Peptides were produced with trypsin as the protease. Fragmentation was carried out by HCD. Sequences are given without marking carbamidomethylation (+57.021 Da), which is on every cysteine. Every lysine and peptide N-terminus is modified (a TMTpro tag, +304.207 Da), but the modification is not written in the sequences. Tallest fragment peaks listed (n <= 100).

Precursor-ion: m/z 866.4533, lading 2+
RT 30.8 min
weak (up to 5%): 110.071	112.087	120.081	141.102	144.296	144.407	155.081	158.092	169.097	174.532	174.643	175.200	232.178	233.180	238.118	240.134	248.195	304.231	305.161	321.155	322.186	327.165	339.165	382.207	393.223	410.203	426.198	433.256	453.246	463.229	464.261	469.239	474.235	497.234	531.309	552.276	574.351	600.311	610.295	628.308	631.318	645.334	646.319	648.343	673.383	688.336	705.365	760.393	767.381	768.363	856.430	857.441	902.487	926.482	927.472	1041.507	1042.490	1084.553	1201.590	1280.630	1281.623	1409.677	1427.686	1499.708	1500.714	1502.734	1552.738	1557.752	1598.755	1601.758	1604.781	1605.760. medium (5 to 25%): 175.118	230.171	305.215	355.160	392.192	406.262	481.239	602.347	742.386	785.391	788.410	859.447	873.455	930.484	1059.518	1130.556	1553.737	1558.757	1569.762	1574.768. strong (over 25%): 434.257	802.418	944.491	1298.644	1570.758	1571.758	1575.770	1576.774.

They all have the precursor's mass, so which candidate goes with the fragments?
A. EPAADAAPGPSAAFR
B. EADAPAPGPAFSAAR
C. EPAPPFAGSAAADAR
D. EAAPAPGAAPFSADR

A, which is EPAADAAPGPSAAFR. The b and y ions that match come to 21 for A, 7 for B, 7 for C and 5 for D.

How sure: firm, 99%
Assigned peaks: [(112.087, "immonium R-NH3"), (120.081, "immonium F"), (141.102, "PA-CO internal"), (155.081, "PG internal"), (158.092, "y1-NH3"), (169.097, "PA internal"), (175.118, "y1"), (240.134, "PAA internal"), (305.161, "y2-NH3"), (305.215, "tag ion"), (322.186, "y2"), (327.165, "PSAA internal"), (339.165, "PGPS internal"), (355.160, "PAAD internal"), (393.223, "y3"), (406.262, "a1"), (410.203, "PGPSA internal"), (426.198, "PAADA internal"), (434.257, "b1"), (464.261, "y4"), (474.235, "PSAAF internal"), (481.239, "PGPSAA internal"), (497.234, "PAADAA internal"), (531.309, "b2"), (574.351, "a3"), (602.347, "b3"), (631.318, "y6-NH3"), (648.343, "y6"), (673.383, "b4"), (688.336, "y7-NH3"), (705.365, "y7"), (785.391, "y8-NH3"), (788.410, "b5"), (802.418, "y8"), (856.430, "y9-NH3"), (857.441, "p-H2O^2+"), (859.447, "b6"), (873.455, "y9"), (902.487, "a7"), (926.482, "y10-H2O"), (927.472, "y10-NH3"), (930.484, "b7"), (944.491, "y10"), (1041.507, "y11-H2O"), (1042.490, "y11-NH3"), (1059.518, "y11"), (1084.553, "b9"), (1130.556, "y12"), (1201.590, "y13"), (1280.630, "y14-H2O"), (1281.623, "y14-NH3"), (1298.644, "y14")]